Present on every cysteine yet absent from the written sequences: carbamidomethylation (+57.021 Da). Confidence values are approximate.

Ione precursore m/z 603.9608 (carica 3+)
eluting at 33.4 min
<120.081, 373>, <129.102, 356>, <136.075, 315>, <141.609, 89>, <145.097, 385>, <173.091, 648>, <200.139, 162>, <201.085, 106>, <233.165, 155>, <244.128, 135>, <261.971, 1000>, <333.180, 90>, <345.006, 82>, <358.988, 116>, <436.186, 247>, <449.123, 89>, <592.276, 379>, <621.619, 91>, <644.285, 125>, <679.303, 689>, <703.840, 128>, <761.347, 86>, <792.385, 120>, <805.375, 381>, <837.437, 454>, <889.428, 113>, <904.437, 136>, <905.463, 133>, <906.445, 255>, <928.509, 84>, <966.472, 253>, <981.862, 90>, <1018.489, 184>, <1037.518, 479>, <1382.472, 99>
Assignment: FLKDGDEVNLSGVCEK [90%]
Calculated mass: 1808.8615 Da; Error: -0.5 ppm; Explained intensity: 40%; Backbone bonds with an ion: 6 of 15; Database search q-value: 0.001; Order taken from the database: F1-E7, G12-V13, C14-K16
Assignments:
<120.081, 373> imm. F, <129.102, 356> y1-H2O+, <136.075, 315> ?, <141.609, 89> ?, <145.097, 385> ?, <173.091, 648> ?, <200.139, 162> ?, <201.085, 106> ?, <233.165, 155> a2+, <244.128, 135> b4-NH3++, <261.971, 1000> ?, <333.180, 90> ?, <345.006, 82> ?, <358.988, 116> ?, <436.186, 247> y3+, <449.123, 89> ?, <592.276, 379> y5+, <621.619, 91> ?, <644.285, 125> ?, <679.303, 689> y6+, <703.840, 128> ?, <761.347, 86> ?, <792.385, 120> y7+, <805.375, 381> b7+, <837.437, 454> ?, <889.428, 113> ?, <904.437, 136> b8+, <905.463, 133> ?, <906.445, 255> y8+, <928.509, 84> ?, <966.472, 253> ?, <981.862, 90> ?, <1018.489, 184> b9+, <1037.518, 479> ?, <1382.472, 99> ?

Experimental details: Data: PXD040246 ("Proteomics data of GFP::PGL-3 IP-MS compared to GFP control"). The sample originates from Caenorhabditis elegans. Recorded for this sample: material: embryos; treatment: heat stress (26 °C); extract: GFP-Trap immunoprecipitation. The protein sample was treated with trypsin for digestion. Spectra were recorded on Orbitrap Exploris 480 using HCD fragmentation.